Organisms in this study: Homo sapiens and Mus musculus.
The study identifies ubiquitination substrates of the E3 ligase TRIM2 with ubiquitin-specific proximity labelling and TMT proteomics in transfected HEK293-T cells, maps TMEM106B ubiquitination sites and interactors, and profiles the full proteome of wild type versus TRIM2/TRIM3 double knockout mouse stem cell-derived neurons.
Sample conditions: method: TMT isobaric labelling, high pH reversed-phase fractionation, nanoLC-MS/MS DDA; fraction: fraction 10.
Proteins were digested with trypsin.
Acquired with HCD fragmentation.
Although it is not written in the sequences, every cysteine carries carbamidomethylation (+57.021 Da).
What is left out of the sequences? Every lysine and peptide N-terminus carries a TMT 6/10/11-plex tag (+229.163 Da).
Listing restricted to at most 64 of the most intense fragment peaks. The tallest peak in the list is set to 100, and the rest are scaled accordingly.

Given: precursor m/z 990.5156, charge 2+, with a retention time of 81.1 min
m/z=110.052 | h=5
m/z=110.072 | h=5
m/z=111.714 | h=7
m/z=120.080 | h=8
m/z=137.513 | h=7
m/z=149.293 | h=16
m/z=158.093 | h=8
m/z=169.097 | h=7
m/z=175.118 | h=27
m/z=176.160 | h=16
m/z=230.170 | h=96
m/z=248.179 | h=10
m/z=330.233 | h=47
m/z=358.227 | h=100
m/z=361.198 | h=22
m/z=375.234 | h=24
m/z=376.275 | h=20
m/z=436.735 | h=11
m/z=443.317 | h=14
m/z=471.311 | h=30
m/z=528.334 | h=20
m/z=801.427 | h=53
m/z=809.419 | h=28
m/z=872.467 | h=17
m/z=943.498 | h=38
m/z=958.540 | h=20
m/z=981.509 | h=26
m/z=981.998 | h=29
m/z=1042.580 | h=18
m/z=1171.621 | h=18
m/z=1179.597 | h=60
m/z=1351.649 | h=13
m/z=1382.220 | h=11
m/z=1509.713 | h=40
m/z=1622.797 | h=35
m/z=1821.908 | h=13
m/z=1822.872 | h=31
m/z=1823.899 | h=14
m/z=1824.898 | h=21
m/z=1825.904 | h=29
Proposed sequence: QIGTGDAAVEAFSELSR
P(correct): 0.99
Mods: only the fixed ones
Formula: C82[13C]4H139N22[15N]O30
Calculated mass: 1979.0163 Da
Precursor error: +0.2 ppm
Explained intensity: 74%
Cleavages seen: 11 of 16
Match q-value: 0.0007
Organism: Mus musculus
Precursor neutral mass: 1979.017 Da
Residues the ladder does not order: G5-D6, A11-E14, L15-S16
Annotation:
m/z=110.052 | h=5 | assignment=?
m/z=110.072 | h=5 | assignment=?
m/z=111.714 | h=7 | assignment=?
m/z=120.080 | h=8 | assignment=immonium F
m/z=137.513 | h=7 | assignment=?
m/z=149.293 | h=16 | assignment=?
m/z=158.093 | h=8 | assignment=y(1)-NH3
m/z=169.097 | h=7 | assignment=?
m/z=175.118 | h=27 | assignment=y(1)
m/z=176.160 | h=16 | assignment=?
m/z=230.170 | h=96 | assignment=tag ion
m/z=248.179 | h=10 | assignment=?
m/z=330.233 | h=47 | assignment=a(1)
m/z=358.227 | h=100 | assignment=b(1)
m/z=361.198 | h=22 | assignment=?
m/z=375.234 | h=24 | assignment=y(3)
m/z=376.275 | h=20 | assignment=?
m/z=436.735 | h=11 | assignment=?
m/z=443.317 | h=14 | assignment=a(2)
m/z=471.311 | h=30 | assignment=b(2)
m/z=528.334 | h=20 | assignment=b(3)
m/z=801.427 | h=53 | assignment=b(6)
m/z=809.419 | h=28 | assignment=y(7)
m/z=872.467 | h=17 | assignment=b(7)
m/z=943.498 | h=38 | assignment=b(8)
m/z=958.540 | h=20 | assignment=?
m/z=981.509 | h=26 | assignment=prec-H2O++
m/z=981.998 | h=29 | assignment=prec-NH3++
m/z=1042.580 | h=18 | assignment=b(9)
m/z=1171.621 | h=18 | assignment=b(10)
m/z=1179.597 | h=60 | assignment=y(11)
m/z=1351.649 | h=13 | assignment=y(13)
m/z=1382.220 | h=11 | assignment=?
m/z=1509.713 | h=40 | assignment=y(15)
m/z=1622.797 | h=35 | assignment=y(16)
m/z=1821.908 | h=13 | assignment=?
m/z=1822.872 | h=31 | assignment=?
m/z=1823.899 | h=14 | assignment=?
m/z=1824.898 | h=21 | assignment=?
m/z=1825.904 | h=29 | assignment=?